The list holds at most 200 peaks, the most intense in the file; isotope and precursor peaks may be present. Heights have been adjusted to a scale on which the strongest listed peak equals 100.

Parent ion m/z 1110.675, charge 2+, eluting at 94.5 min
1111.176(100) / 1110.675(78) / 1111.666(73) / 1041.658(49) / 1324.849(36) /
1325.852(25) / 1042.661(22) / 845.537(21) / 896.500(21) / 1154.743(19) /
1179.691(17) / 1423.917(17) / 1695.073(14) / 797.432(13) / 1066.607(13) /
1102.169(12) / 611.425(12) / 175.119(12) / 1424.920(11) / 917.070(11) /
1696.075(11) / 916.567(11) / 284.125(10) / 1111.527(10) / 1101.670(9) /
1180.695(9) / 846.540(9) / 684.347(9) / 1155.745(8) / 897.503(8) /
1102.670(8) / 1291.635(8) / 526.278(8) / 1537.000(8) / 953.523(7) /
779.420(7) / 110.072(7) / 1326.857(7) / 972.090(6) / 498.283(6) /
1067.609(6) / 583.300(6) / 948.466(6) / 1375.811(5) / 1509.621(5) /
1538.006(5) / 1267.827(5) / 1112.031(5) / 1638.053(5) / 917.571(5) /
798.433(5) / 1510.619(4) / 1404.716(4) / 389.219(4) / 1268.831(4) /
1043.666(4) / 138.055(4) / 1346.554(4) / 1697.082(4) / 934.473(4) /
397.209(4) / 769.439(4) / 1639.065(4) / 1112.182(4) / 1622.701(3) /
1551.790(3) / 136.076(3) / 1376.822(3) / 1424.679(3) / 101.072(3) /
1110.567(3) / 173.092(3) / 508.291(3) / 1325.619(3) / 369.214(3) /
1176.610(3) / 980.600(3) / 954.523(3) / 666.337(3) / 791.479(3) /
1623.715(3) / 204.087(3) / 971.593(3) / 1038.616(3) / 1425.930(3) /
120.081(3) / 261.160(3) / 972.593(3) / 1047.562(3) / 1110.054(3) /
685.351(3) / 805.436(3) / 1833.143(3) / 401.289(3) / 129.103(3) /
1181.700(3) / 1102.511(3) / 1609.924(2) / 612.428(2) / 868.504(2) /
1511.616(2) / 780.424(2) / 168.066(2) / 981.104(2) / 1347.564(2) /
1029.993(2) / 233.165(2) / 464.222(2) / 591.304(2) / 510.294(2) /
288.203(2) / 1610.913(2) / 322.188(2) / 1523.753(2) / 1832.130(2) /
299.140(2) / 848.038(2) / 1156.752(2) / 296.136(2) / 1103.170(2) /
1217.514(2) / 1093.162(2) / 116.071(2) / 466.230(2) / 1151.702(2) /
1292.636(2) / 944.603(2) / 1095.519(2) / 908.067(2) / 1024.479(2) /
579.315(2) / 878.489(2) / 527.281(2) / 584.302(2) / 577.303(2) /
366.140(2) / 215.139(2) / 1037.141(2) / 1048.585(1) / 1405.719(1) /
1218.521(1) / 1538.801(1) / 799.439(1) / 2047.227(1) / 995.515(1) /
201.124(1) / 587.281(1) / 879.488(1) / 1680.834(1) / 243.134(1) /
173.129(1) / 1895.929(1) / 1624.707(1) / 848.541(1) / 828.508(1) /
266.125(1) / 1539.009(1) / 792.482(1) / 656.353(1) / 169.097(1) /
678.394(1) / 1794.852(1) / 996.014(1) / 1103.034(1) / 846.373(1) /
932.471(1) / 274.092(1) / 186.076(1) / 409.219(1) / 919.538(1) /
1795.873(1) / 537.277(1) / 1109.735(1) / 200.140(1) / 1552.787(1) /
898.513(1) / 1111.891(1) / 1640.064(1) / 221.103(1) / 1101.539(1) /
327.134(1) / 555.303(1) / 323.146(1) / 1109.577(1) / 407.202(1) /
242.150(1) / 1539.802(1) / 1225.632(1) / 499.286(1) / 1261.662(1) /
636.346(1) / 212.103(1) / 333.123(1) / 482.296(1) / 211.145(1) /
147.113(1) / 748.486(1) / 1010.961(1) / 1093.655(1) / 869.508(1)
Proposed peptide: FLQHGTLVGLLPVPHPILIR
Match probability: 99%
Competing matches: none
Mods: none | Theoretical neutral mass: 2219.3307 Da | Source protein: Protein HID1 (HID1, Q8IV36) | Protein's organism: Homo sapiens
Assignments:
  175.119 y1
  288.203 y2
  401.289 y3
  611.425 y5
  748.486 y6
  845.537 y7
  944.603 y8
  1041.658 y9
  1154.743 y10
  1267.827 y11
  1324.849 y12
  1423.917 y13
  1537.000 y14
  1638.053 y15
  1695.073 y16
  848.038 y16^2+
  1832.130 y17
  916.567 y17^2+
  980.600 y18^2+
  1037.141 y19^2+
  261.160 b2
  389.219 b3
  526.278 b4
  583.300 b5
  684.347 b6
  797.432 b7
  896.500 b8
  953.523 b9
  1066.607 b10
  1179.691 b11
  1375.811 b13
  1609.924 b15
  828.508 y7-NH3
  971.593 y18-H2O^2+
  972.090 y18-NH3^2+
  666.337 b6-H2O
  779.420 b7-H2O
  878.489 b8-H2O
  233.165 a2
  498.283 a4
  555.303 a5
  656.353 a6
  769.439 a7
  868.504 a8
  1038.616 a10
  1151.702 a11
  1101.670 parent-H2O^2+
  1110.675 parent^2+
  211.145 int. LP
  215.139 int. TL
  242.150 int. LQ
  266.125 int. QH
  296.136 int. HGT
  323.146 int. QHG
  409.219 int. HGTL
  101.072 imm(Q)
  110.072 imm(H)
  120.081 imm(F)
  499.286 a4 isotope
  527.281 b4 isotope
  584.302 b5 isotope
  612.428 y5 isotope
  685.351 b6 isotope
  780.424 b7-H2O isotope
  798.433 b7 isotope
  799.439 b7 2nd isotope
  846.540 y7 isotope
  848.541 y16^2+ isotope
  869.508 a8 isotope
  879.488 b8-H2O isotope
  897.503 b8 isotope
  898.513 b8 2nd isotope
  917.070 y17^2+ isotope
  917.571 y17^2+ 2nd isotope
  954.523 b9 isotope
  972.593 y18-NH3^2+ isotope
  981.104 y18^2+ isotope
  1042.661 y9 isotope
  1043.666 y9 2nd isotope
  1067.609 b10 isotope
  1102.169 parent-H2O^2+ isotope
  1102.670 parent-H2O^2+ 2nd isotope
  1103.170 parent-H2O^2+ 3rd isotope
  1111.176 parent^2+ isotope
  1155.745 y10 isotope
  1156.752 y10 2nd isotope
  1180.695 b11 isotope
  1181.700 b11 2nd isotope
  1268.831 y11 isotope
  1325.852 y12 isotope
  1326.857 y12 2nd isotope
  1376.822 b13 isotope
  1424.920 y13 isotope
  1425.930 y13 2nd isotope
  1538.006 y14 isotope
  1539.009 y14 2nd isotope
  1639.065 y15 isotope
  1640.064 y15 2nd isotope
  1696.075 y16 isotope
  1697.082 y16 2nd isotope
  1833.143 y17 isotope

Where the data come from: organism=Homo sapiens. Experimental condition: material: bladder tissue; method: LC-MS/MS, Q Exactive HF. Cleaved with trypsin. These are HCD spectra.